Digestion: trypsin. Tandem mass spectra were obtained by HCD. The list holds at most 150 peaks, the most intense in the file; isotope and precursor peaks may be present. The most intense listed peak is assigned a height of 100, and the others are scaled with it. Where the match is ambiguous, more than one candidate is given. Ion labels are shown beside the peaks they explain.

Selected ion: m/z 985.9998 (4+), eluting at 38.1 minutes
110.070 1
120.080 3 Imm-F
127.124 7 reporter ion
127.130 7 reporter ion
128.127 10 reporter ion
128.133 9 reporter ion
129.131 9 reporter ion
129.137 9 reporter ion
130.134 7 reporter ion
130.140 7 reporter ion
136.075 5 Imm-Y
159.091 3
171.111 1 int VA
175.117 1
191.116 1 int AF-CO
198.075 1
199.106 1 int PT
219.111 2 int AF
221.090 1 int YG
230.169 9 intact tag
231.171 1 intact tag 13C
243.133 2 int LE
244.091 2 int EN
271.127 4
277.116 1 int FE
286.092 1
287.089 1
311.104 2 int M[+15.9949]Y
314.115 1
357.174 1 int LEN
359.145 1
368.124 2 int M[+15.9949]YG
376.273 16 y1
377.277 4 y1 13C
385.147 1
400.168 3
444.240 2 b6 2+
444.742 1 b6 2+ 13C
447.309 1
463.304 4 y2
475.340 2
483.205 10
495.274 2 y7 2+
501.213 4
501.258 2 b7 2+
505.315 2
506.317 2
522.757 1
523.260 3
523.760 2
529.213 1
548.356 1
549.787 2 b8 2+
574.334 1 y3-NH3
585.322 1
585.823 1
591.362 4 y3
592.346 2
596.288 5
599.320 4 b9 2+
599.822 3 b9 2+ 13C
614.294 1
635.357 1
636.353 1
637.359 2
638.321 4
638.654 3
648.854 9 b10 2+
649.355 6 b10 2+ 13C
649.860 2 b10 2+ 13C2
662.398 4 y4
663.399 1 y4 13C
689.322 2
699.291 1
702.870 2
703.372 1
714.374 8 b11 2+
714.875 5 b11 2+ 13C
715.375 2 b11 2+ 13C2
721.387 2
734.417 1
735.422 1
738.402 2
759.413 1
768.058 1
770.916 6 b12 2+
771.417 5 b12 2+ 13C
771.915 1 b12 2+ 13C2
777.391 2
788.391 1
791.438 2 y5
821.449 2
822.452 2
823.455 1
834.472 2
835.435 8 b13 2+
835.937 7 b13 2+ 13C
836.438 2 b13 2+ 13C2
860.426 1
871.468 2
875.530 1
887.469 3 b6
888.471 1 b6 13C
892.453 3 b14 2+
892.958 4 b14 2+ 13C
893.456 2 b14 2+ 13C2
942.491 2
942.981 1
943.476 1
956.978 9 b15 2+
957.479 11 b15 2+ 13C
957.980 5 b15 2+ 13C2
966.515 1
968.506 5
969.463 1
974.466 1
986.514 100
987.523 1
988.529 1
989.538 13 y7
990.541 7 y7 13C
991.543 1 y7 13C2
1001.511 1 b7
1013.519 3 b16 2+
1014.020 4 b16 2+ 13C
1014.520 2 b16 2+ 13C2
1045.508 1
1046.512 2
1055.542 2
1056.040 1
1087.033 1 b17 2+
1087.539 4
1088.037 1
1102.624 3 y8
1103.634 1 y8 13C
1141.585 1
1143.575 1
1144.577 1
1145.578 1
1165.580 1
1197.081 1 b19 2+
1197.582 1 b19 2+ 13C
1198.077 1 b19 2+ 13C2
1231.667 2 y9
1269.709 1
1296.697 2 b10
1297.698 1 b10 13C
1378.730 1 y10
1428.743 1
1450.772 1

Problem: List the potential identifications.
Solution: [+229.1629]-SAIRDDNPVVMLENELM[+15.9949]YGVAFELPTEAQSK[+229.1629] 99%

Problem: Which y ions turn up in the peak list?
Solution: y1, y2, y3, y4, y5, y7, y8, y9 and y10.

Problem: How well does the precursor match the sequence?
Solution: theoretical_mz=986.0074; error=-7.7 ppm.

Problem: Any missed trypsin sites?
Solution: 1 in total, after R4.

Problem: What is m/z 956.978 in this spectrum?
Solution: The identity of the m/z 956.978 peak is b15 2+: the first 15 residues (SAIRDDNPVVMLENE), charge 2+.